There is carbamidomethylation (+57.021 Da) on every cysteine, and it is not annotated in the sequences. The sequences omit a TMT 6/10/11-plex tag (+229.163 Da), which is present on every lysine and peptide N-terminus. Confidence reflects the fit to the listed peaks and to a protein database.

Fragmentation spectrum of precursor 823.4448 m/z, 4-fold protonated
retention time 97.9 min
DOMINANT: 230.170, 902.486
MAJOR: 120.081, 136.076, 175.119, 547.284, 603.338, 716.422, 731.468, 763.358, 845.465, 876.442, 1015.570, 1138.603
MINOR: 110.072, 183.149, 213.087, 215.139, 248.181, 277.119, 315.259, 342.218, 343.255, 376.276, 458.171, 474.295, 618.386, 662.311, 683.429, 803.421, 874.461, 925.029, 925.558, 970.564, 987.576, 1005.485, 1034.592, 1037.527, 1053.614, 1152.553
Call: IMEIEGLPDLKLEQAFELTDATAER (confidence 99%)
Modifications: only the fixed ones; Elemental formula: C140[13C]8H242N32[15N]2O47S; Share of listed intensity explained: 76%; Bond coverage: 16 of 24; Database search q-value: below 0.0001; Taxon: Synechococcus elongatus
Peak annotations: 120.081 -> Imm-F, 175.119 -> y1, 213.087 -> internal-PD, 215.139 -> internal-LT, 230.170 -> cleaved tag, 277.119 -> internal-FE, 315.259 -> a1, 343.255 -> b1, 474.295 -> b2, 547.284 -> y5, 603.338 -> b3, 662.311 -> y6, 683.429 -> internal-PDLK, 716.422 -> b4, 763.358 -> y7, 845.465 -> b5, 876.442 -> y8, 902.486 -> b6, 925.558 -> internal-PDLKLE, 970.564 -> b13(2+), 987.576 -> a7, 1005.485 -> y9, 1015.570 -> b7, 1034.592 -> b14(2+), 1138.603 -> y18(2+), 1152.553 -> y10
Looks chimeric with: IAFGLPMGGDLEYADEVTLAR, 3+, precursor 823.10. Ions: 618.386 -> b4, 731.468 -> b5, 803.421 -> y7, 874.461 -> y8, 1037.527 -> y9

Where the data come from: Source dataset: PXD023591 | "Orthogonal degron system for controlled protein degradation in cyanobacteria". The sample originates from Synechococcus elongatus PCC 7942 = FACHB-805. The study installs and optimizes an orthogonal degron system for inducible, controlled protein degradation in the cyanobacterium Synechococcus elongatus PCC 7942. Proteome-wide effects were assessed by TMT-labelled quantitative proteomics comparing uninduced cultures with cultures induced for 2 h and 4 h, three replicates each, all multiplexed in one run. Sample details: strain: PCC 7942; method: TMT labelling, nanoLC-MS/MS Q Exactive HF-X, HCD DDA; mixed conditions: uninduced, 2 h induced, 4 h induced degron system (3 replicates each). The digest was prepared with trypsin.